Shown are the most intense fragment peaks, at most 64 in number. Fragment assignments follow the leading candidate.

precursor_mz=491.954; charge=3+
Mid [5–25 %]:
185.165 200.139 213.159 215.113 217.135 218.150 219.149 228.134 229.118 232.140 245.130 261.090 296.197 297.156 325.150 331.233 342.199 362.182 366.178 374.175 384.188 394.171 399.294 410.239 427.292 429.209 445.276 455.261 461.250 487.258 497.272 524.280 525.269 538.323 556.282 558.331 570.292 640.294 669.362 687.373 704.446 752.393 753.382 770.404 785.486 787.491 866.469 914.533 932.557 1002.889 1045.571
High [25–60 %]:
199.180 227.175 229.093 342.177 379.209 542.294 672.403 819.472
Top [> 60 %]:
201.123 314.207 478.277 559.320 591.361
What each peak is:
  185.165 internal-LV-28
  199.180 internal-LL-28
  200.139 a3
  201.123 internal-SL
  213.159 internal-LV
  215.113 y2-17
  227.175 internal-LL
  228.134 b3
  229.093 internal-GGN
  229.118 internal-LD
  232.140 y2
  296.197 internal-SLL-18
  314.207 internal-SLL
  325.150 b4-17
  342.177 b4
  342.199 internal-LLD
  362.182 y3-17
  379.209 y3
  410.239 y7^2+
  429.209 b5
  461.250 y4-17
  478.277 y4
  524.280 b6-18
  525.269 b6-17
  542.294 b6
  558.331 y10-17^2+
  591.361 y5
  704.446 y6
  752.393 b8-18
  753.382 b8-17
  770.404 b8
  819.472 y7
  866.469 b9-17
  932.557 y8
Top hit: LGGNSLLDILVFGR (very strong)
Mods: none; Monoisotopic mass: 1472.8351 Da; Bonds covered: 10 of 13; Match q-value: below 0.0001

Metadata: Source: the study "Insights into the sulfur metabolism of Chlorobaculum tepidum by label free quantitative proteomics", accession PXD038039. The sample originates from Chlorobaculum tepidum TLS. Conditions of this sample: material: whole cell lysate; time: 40 hours post incubation. Digestion was done with trypsin. Dissociation method: HCD.